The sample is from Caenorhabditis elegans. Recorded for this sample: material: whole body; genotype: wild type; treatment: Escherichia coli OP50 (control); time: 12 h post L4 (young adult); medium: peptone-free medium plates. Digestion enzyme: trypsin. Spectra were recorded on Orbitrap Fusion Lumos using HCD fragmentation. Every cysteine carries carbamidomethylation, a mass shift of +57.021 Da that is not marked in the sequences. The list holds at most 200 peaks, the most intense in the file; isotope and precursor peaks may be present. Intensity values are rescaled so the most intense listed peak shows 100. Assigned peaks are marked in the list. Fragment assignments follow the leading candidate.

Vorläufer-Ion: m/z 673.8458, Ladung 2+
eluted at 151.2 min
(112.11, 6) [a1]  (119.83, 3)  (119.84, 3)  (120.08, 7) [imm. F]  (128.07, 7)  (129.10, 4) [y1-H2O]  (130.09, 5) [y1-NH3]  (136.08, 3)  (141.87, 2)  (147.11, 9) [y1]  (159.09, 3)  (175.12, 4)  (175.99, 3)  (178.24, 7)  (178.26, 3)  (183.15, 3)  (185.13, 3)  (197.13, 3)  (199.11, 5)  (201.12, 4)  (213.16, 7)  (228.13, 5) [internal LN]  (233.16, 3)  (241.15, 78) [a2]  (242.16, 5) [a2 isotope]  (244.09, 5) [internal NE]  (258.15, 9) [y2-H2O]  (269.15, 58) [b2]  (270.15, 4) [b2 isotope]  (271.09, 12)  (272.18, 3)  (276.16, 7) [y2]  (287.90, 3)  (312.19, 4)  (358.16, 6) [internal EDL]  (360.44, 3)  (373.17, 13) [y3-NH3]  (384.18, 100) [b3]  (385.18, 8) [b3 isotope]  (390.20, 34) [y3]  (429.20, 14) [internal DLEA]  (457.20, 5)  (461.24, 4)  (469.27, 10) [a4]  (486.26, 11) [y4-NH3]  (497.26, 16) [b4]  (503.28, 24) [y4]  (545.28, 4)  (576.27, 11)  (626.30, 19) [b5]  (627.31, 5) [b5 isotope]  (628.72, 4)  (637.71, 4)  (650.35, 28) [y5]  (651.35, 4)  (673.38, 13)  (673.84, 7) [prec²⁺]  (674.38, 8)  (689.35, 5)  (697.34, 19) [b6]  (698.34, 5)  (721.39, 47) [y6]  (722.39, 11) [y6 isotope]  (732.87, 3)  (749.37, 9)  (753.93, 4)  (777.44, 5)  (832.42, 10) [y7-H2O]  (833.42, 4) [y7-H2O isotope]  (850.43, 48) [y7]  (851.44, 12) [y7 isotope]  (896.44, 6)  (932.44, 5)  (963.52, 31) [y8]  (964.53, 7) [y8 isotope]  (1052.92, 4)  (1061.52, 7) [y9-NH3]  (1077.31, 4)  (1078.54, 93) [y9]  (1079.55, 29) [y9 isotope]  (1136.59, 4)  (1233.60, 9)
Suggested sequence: [Delta:H(2)C(2)]-IEDLEAFLNEK
Estimated confidence: likely
Measured neutral mass: 1345.677 Da